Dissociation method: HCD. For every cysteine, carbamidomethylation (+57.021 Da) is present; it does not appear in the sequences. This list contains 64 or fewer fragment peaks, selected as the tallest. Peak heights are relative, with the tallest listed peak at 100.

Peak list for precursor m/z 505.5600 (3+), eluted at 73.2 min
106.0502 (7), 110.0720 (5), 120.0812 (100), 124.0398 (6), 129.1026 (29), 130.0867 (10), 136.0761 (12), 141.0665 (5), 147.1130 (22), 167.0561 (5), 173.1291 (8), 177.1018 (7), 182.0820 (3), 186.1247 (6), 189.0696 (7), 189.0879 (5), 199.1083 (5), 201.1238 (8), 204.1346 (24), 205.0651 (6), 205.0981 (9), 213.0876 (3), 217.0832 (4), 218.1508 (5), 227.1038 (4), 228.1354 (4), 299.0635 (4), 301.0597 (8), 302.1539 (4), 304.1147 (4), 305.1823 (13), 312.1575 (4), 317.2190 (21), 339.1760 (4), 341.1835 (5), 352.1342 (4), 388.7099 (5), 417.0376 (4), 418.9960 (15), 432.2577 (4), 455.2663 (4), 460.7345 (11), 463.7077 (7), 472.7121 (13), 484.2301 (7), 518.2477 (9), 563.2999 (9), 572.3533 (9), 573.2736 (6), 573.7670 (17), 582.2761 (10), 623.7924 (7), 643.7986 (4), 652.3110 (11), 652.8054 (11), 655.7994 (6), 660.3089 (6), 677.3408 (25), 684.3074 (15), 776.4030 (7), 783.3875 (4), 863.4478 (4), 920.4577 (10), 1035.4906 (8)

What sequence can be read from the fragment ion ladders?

The precursor at m/z 505.5600 with charge 3+ has a neutral mass of 1513.658 Da.

y series, C-terminal end first, starting from the mass of water plus a proton (19.018):
y1 147.1130: +128.0952 = K
y3 432.2577: +285.1447 = a gap that could be E + R, or V + W
y4 563.2999: +131.0422 = M
y5 677.3408: +114.0409 = N
y6 776.4030: +99.0622 = V
y7 863.4478: +87.0448 = S
y8 920.4577: +57.0099 = G
y9 1035.4906: +115.0329 = D
From the end of the y ladder to the whole peptide (MH+): 479.17 = an open gap

Series: b; read from: N-terminus; start: a proton (1.007):
b2 205.0981: +204.0908 = a gap that could be F + G
b3 352.1342: +147.0361 = M(+15.99)

The complement of y 1035.4906 lies 128.05 from b 352.1342: Q

So far the sequence reads [204.0908]M[Oxidation]QDGSVNM[285.1447]K, with masses in place of the unread parts.

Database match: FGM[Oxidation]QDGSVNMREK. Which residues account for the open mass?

- FG: calculated 204.090, observed 204.0908
- RE: calculated 285.144, observed 285.1447
Its calculated mass is 1513.665 Da, and the precursor gives 1513.658.

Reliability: strong
Ion assignments: 120.0812 is imm F, 129.1026 is y1-H2O, 130.0867 is y1-NH3, 147.1130 is y1, 177.1018 is a2, 205.0651 is GM[Oxidation] internal, 205.0981 is b2, 339.1760 is y5++, 352.1342 is b3, 388.7099 is y6++, 432.2577 is y3, 460.7345 is y8++, 484.2301 is parent-CH4SO+++, 518.2477 is y9++, 563.2999 is y4, 573.2736 is y10-H2O++, 573.7670 is y10-NH3++, 582.2761 is y10++, 652.3110 is y12-CH4SO++, 655.7994 is y11++, 660.3089 is y5-NH3, 677.3408 is y5, 684.3074 is y12++, 776.4030 is y6, 863.4478 is y7, 920.4577 is y8, 1035.4906 is y9